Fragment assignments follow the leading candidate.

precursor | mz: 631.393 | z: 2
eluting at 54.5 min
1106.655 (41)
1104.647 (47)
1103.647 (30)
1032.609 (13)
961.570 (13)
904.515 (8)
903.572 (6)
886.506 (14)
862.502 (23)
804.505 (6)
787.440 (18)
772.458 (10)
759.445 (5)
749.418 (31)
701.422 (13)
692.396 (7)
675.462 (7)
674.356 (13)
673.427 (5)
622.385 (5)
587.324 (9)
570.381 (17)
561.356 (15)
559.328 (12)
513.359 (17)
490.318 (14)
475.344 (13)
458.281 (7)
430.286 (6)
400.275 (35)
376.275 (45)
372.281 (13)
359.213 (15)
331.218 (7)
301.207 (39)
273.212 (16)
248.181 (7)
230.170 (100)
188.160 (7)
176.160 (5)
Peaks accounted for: y1 +K[+229.1629] = 376.275 | y2 +N = 490.318 | y3 +A = 561.356 | y4 +M = 692.396 | y5 +G = 749.418 | y6 +L = 862.502 | y7 +V = 961.570 | b1 +[+229.1629]-A = 301.207 | b2 +V = 400.275 | b3 +L = 513.359 | b4 +G = 570.381 | b5 +M = 701.422 | b6 +A = 772.458 | b7 +N = 886.506 | a1 = 273.212 | a2 = 372.281 | a5 = 673.427 | parent-H2O^2 = 622.385 | tag ion = 230.170
Matches:
  [+229.1629]-AVLGMANK[+229.1629] (0.90)
PTMs: a TMT 6/10/11-plex tag on the N-terminus and a TMT 6/10/11-plex tag on K8
Formula: C50[13C]8H102N12[15N]2O14S
Intensity explained: 61%
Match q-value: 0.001
Precursor neutral mass: 1260.771 Da

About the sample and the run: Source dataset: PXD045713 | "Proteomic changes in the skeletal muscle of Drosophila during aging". This sample is of Drosophila melanogaster origin. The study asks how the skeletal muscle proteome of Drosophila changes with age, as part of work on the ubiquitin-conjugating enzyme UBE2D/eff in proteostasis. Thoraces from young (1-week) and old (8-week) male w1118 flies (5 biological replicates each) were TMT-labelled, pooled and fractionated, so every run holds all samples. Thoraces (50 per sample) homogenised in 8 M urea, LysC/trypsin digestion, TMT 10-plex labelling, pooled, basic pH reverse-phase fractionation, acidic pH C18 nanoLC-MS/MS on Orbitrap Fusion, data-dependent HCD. Experimental condition: run type: fraction series; strain: w1118; material: thorax (skeletal muscle), male; mixed conditions: age 1 week and 8 weeks; fraction: 13. Enzyme used for proteolysis: trypsin. Instrument: Orbitrap Fusion, HCD.